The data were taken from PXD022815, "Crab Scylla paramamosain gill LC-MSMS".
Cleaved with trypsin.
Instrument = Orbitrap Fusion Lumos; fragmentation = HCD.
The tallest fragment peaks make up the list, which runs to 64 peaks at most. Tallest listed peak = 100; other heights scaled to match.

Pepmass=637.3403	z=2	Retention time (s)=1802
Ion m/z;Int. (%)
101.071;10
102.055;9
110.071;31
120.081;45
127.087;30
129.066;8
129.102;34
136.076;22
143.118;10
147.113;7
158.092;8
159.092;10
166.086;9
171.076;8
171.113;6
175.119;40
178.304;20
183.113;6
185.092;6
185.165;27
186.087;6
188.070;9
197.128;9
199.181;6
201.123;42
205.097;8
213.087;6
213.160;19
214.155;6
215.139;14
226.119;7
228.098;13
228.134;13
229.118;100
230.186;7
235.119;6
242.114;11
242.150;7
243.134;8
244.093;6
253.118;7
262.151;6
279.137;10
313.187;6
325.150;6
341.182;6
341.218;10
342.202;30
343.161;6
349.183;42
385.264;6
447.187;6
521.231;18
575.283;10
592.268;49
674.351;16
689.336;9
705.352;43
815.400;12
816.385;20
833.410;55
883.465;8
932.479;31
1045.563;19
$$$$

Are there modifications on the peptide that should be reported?
No, none to report.

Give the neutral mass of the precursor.
Subtract 1.00728 from the m/z and multiply the result by 2: 1272.666 Da.

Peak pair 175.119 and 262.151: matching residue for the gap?
Gap of 87.032 observed, consistent with residue mass 87.032 for serine (S).

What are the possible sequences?
VELVQIAGDSSR
Assignment confidence: 99%

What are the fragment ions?
229.118 is b2 | 833.410 is y8 | 592.268 is y6 | 705.352 is y7 | 349.183 is y3 | 201.123 is a2 | 175.119 is y1 | 932.479 is y9 | 342.202 is b3 | 185.165 is int LV-CO | 816.385 is y8-NH3 | 213.160 is int LV | 1045.563 is y10 | 521.231 is y5 | 215.139 is int EL-CO | 228.134 is int VQ | 815.400 is y8-H2O | 101.071 is imm. Q | 341.218 is int LVQ | 102.055 is imm. E | 158.092 is y1-NH3 | 129.066 is int AG | 243.134 is int EL | 242.150 is int QI | 244.093 is int AGD | 313.187 is int QIA | 214.155 is int QI-CO | 447.187 is y4-NH3 | 262.151 is y2

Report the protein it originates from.
cGMP-dependent protein kinase (O3P69_015454, A0AAW0T5G1), residues 380 to 391.

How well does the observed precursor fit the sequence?
Since the calculated m/z is 637.3410, the error works out to -1.0 ppm.